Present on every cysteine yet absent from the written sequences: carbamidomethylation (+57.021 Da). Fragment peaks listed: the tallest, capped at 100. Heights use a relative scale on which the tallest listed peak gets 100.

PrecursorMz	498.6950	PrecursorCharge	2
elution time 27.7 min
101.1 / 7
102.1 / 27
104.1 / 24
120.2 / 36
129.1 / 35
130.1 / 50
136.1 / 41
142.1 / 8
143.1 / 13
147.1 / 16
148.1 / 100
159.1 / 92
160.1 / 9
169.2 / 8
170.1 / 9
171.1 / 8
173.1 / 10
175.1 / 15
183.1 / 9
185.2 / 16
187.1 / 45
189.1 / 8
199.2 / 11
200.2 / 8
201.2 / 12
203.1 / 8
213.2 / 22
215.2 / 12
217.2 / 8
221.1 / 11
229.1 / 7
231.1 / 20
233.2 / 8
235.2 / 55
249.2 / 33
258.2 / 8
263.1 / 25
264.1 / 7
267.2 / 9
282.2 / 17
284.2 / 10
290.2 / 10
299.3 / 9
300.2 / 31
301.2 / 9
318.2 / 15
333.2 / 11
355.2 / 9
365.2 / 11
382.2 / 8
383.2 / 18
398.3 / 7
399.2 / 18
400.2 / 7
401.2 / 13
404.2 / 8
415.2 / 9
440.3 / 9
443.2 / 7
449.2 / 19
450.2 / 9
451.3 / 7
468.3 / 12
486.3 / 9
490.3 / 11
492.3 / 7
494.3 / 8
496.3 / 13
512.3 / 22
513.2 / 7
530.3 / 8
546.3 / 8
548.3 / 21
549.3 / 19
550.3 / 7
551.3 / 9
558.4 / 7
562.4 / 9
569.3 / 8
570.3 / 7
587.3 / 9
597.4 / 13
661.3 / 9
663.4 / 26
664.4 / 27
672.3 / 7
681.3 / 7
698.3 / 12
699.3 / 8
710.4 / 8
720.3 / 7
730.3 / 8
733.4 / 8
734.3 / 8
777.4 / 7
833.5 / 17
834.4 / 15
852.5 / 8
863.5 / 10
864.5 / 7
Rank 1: MMWPDSTE (prob. 0.99)
Calculated monoisotopic mass: 995.3729 Da
Precursor mass error: +2.6 ppm
Intensity explained: 31%
Bond coverage: 6 of 7
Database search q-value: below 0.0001
Measured neutral mass: 995.375 Da
Order taken from the database: none
Peak assignments: 130.1 y(1)-18, 148.1 y(1), 159.1 Imm-W, 231.1 y(2)-18, 235.2 a(2), 249.2 y(2), 263.1 b(2), 318.2 y(3)-18, 449.2 b(3), 530.3 y(5)-18, 546.3 b(4), 548.3 y(5), 661.3 b(5), 720.3 a(6), 730.3 b(6)-18, 734.3 y(6)

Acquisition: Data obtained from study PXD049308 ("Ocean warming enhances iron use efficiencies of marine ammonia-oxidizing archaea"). The sample under study is from Nitrosopumilus maritimus SCM1. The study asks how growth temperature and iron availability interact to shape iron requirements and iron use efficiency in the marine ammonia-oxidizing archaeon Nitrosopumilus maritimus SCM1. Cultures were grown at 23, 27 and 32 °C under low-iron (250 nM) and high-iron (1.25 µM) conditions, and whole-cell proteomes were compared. Sample details: strain: SCM1; material: whole cells; medium: trace metal clean medium with 1 mM ammonia. Proteins were subjected to digestion with trypsin. Spectrometer: Orbitrap Fusion. Fragments were measured at unit resolution, so match them within 0.5 m/z.